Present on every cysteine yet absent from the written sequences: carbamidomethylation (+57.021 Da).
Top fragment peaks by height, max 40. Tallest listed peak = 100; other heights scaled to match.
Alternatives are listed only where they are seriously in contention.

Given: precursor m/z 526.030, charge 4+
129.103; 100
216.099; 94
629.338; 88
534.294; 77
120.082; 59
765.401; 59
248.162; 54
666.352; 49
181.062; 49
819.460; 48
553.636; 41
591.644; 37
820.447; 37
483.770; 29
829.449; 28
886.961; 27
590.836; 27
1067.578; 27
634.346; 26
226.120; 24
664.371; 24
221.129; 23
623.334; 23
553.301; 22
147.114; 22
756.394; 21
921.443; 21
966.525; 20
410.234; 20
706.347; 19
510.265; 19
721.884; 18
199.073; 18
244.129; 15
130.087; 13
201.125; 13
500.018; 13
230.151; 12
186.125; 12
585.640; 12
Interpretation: SQIDKSDFITFGKKEETK
Est. probability: 0.99
Modified residues: none
Monoisotopic mass: 2100.0739 Da
Bonds covered: 13 of 17
Measured neutral mass: 2100.091 Da
Peak labels:
120.082,Imm-F
129.103,y1-H2O
130.087,y1-NH3
147.114,y1
186.125,int(GK)
199.073,b2-NH3
216.099,b2
230.151,y2-H2O
244.129,int(DK)
248.162,y2
410.234,y7++
483.770,y8++
534.294,y9++
553.301,y14+++
553.636,y14+++ M+1
590.836,y10++
591.644,y15+++
629.338,y16+++
634.346,y5
664.371,y11++
721.884,y12++
756.394,y13-H2O++
765.401,y13++
819.460,y7
820.447,y14-H2O++
829.449,y14++
886.961,y15++
921.443,b8
966.525,y8
1067.578,y9

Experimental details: Sample source (organism): Homo sapiens. The technique used to fragment the peptides was HCD.